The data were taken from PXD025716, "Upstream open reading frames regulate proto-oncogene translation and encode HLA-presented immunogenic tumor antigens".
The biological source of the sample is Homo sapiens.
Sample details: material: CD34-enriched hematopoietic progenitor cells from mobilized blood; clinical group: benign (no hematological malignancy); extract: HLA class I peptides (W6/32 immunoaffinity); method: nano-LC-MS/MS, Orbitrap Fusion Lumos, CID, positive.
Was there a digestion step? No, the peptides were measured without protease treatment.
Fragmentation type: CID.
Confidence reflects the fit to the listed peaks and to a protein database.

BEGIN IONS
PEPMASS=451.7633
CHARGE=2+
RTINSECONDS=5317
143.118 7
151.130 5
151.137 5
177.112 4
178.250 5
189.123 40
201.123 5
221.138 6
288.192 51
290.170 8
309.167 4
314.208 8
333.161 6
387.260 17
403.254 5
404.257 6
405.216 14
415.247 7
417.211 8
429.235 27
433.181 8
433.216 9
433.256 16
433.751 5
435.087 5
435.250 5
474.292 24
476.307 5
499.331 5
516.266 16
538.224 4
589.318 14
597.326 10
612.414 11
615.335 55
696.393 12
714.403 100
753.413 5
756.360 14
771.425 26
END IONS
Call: SLLDSVVGL (confident)
Modifications: none
Formula: C40H71N9O14
Theoretical neutral mass: 901.5120 Da
Error: -0.0 ppm
Matched intensity: 70%
Cleavages seen: 7 of 8
Protein: Protein virilizer homolog (VIRMA, Q69YN4)
Protein positions: 1472-1480
Species: Homo sapiens
Stretches of unproven order: S1-L2
Fragment matches: 189.123 -> y2, 201.123 -> b2, 288.192 -> y3, 314.208 -> b3, 387.260 -> y4, 429.235 -> b4, 474.292 -> y5, 516.266 -> b5, 589.318 -> y6, 597.326 -> b6-H2O, 615.335 -> b6, 696.393 -> b7-H2O, 714.403 -> b7, 753.413 -> b8-H2O, 771.425 -> b8